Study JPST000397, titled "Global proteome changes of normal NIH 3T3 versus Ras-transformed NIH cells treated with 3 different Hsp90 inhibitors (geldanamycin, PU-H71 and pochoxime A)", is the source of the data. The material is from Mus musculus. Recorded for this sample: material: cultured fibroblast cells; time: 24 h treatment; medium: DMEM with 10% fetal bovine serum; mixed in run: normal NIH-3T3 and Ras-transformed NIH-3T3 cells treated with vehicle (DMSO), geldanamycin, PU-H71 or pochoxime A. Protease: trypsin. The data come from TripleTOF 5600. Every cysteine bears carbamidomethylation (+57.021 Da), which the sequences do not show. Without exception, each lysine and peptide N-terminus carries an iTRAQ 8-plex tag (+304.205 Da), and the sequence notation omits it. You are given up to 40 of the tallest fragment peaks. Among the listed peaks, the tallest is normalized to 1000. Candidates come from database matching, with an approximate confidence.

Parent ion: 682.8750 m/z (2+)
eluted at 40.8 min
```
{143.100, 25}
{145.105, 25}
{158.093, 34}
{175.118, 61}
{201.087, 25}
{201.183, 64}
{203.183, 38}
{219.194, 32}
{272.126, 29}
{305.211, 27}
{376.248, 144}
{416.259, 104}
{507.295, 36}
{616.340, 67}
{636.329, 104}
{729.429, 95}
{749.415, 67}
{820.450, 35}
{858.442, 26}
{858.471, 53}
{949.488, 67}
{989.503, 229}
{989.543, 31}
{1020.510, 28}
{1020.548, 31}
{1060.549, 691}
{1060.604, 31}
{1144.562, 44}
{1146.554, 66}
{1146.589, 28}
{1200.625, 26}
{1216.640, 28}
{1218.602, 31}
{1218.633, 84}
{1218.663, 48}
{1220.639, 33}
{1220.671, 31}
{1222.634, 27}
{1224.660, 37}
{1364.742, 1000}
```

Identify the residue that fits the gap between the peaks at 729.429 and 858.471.
Peak-to-peak difference 129.042; matches glutamate (E), residue mass 129.043.

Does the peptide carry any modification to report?
No modifications to list.

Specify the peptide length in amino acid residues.
Its length is 10 residues.

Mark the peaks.
y_1	175.118
y_4	416.259
y_6	616.340
y_7	729.429
y_8	858.471
y_9	989.503
b_1	376.248
b_2	507.295
b_3	636.329
b_4	749.415
b_5	820.450
b_6	949.488
y_1-NH3	158.093
parent	1364.742
whole tag	305.211

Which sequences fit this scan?
1) AMEIAEALGR	0.99